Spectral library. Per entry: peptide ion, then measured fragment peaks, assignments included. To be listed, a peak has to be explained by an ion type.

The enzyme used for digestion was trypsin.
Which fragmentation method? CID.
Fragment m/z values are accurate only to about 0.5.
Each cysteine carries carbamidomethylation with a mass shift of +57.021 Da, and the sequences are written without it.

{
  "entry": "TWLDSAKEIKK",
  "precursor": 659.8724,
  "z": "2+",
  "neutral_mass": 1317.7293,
  "MZ": [288.15, 516.24, 585.20, 586.22, 603.32, 645.32, 646.35, 650.91, 674.25, 716.23, 717.27, 803.56],
  "rel": [16, 30, 81, 36, 21, 76, 17, 70, 30, 100, 54, 39],
  "label": ["b2", "b4", "b5-H2O", "b5-H2O isotope", "b5", "y5", "y5 isotope", "parent-H2O++", "b6", "y6", "y6 isotope", "y7"]
}
Conf.: 99%

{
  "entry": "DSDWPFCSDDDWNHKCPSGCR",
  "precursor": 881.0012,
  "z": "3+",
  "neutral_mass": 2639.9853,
  "MZ": [504.05, 651.43, 713.47, 736.26, 766.42, 775.54, 846.40, 847.48, 867.27, 947.32, 995.23, 1069.54, 1220.26],
  "rel": [5, 7, 27, 6, 4, 47, 100, 49, 20, 5, 4, 77, 3],
  "label": ["b4", "y10++", "y17+++", "y6", "y12++", "y18+++", "y7-H2O", "y7-H2O isotope", "y14++", "y15++", "b8", "y17++", "y19++"]
}
Conf.: 99%